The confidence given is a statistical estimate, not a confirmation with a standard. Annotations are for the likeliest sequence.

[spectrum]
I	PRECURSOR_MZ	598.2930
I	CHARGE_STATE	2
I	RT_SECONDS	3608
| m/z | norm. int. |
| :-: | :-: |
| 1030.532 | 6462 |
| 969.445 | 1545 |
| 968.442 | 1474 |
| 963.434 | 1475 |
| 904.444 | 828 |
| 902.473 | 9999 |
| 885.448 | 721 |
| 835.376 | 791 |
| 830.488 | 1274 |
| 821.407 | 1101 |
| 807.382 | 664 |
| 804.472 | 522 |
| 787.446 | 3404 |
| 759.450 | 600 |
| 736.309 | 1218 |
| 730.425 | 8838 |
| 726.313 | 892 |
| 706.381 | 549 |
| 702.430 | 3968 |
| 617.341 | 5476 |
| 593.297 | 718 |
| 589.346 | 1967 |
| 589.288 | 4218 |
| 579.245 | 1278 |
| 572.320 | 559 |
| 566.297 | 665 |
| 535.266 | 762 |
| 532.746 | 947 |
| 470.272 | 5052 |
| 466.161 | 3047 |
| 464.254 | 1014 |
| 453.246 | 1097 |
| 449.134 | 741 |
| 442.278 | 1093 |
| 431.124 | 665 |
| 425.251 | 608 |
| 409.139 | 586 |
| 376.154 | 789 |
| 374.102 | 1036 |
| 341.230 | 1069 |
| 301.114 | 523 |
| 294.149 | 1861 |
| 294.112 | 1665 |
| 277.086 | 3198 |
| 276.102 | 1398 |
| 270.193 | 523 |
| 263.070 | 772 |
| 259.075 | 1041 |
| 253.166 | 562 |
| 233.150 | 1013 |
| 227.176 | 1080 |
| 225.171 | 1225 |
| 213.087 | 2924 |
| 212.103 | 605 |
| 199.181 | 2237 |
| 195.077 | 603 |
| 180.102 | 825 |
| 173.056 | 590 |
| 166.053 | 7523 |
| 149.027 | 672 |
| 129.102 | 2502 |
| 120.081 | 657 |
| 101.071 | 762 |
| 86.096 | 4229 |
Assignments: 166.053 [y1+ +M(+15.99)], 294.112 [y2+ +Q], 409.139 [y3+ +D], 466.161 [y4+ +G], 579.245 [y5+ +L], 726.313 [y6+ +F], 270.193 [b2+ +RL], 341.230 [b3+ +A], 470.272 [b4+ +E], 617.341 [b5+ +F], 730.425 [b6+ +L], 787.446 [b7+ +G], 902.473 [b8+ +D], 1030.532 [b9+ +Q], 276.102 [y2-H2O+], 277.086 [y2-NH3+], 449.134 [y4-NH3+], 253.166 [b2-NH3+], 453.246 [b4-NH3+], 885.448 [b8-NH3+], 442.278 [a4+], 589.346 [a5+], 702.430 [a6+], 759.450 [a7+], 566.297 [precursor-CH4SO++], 589.288 [precursor-H2O++], 173.056 [internal GD], 301.114 [internal GDQ], 86.096 [imm. L/I], 101.071 [imm. Q], 120.081 [imm. F]
Sequence: RLAEFLGDQM(+15.99), 0.99
PTMs: oxidation on M10 | Precursor error: +1.0 ppm | Share of listed intensity explained: 70% | Bonds covered: 8 of 9 | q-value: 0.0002 | Species: Homo sapiens | Precursor neutral mass: 1194.571 Da | Stretches of unproven order: R1-L2

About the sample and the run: Source species: Homo sapiens. Conditions of this sample: run type: fraction series; strain: SK-N-MC expressing HLA-A*02:01; material: cells; health: Ewing sarcoma; treatment: interferon gamma; dose: 100 IU/mL; time: 24 h; extract: HLA class I peptides (bb7.2 immunoprecipitation); fraction: 3. No protease was added before measurement. Acquisition: HCD on Orbitrap Fusion.